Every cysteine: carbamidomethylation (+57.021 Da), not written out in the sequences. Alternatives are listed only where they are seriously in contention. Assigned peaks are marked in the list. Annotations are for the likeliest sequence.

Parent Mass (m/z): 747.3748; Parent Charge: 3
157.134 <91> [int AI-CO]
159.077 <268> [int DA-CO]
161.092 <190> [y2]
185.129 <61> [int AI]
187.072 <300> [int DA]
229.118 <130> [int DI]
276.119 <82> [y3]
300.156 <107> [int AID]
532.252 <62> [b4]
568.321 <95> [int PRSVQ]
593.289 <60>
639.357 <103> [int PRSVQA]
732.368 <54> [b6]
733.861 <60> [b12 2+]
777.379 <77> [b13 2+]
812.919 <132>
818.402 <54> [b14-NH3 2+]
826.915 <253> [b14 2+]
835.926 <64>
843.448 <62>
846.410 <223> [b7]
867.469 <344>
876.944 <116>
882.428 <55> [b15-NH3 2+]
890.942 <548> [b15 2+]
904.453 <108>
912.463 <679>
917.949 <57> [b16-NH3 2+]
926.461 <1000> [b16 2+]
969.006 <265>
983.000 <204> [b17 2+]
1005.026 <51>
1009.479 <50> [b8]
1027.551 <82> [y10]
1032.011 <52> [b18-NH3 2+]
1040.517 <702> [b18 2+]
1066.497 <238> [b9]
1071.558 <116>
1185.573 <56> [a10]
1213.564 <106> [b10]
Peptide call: YPRDISNYGFPRSVQAIDAA - 99%
Elemental formula: C100H150N28O31; Cleavages seen: 13 of 19; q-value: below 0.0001; Protein: Neutrophil collagenase (Mmp8, O70138); Measured neutral mass: 2239.103 Da; Stretches of unproven order: Y1-D4, I5-S6, P11-R12

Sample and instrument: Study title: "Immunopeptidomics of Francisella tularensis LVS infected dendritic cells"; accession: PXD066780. MHC-II (I-Ab) complexes were immunoprecipitated with Y-3P antibody, acid-eluted and cleaned by SCX and C18 solid-phase extraction. Bacterial pellets were lysed in SDC and digested with Lys-C/trypsin. Nano-LC C18 reversed phase with positive-mode HCD DDA on a Q Exactive. A protease was not used on the sample before the peptides were measured. The instrument was Q Exactive.